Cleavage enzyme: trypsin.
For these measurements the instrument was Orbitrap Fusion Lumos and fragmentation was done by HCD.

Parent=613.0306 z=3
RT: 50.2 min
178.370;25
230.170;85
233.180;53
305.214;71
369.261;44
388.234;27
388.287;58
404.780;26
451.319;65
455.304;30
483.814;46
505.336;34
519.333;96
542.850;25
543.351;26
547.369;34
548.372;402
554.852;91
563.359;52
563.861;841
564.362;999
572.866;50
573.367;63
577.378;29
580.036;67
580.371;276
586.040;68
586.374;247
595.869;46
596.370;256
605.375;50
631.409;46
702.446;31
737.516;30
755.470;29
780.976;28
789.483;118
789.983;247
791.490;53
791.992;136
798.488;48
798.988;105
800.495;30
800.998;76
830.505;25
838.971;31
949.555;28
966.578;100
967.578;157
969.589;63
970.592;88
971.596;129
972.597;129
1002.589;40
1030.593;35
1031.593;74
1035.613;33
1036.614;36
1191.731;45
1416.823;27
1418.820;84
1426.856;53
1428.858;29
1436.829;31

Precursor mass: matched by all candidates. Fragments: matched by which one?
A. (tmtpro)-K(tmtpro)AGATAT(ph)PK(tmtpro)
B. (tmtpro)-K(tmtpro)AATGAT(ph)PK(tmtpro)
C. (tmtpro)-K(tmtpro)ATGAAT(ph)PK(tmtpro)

C, that is, (tmtpro)-K(tmtpro)ATGAAT(ph)PK(tmtpro).

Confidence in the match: near certain
Explained peaks: 548.372: y2+; 580.371: precursor-H3PO4+++; 596.370: b7-H3PO4++; 519.333: b5++; 554.852: b6++; 305.214: whole tag; 451.319: y1+; 631.409: y3-H3PO4+; 483.814: b4++; 1191.731: b7-H3PO4+; 369.261: b1++; 1002.589: y8-H3PO4+; 702.446: y4-H3PO4+; 737.516: b1+; 455.304: b3++; 404.780: b2++; 830.505: y6-H3PO4+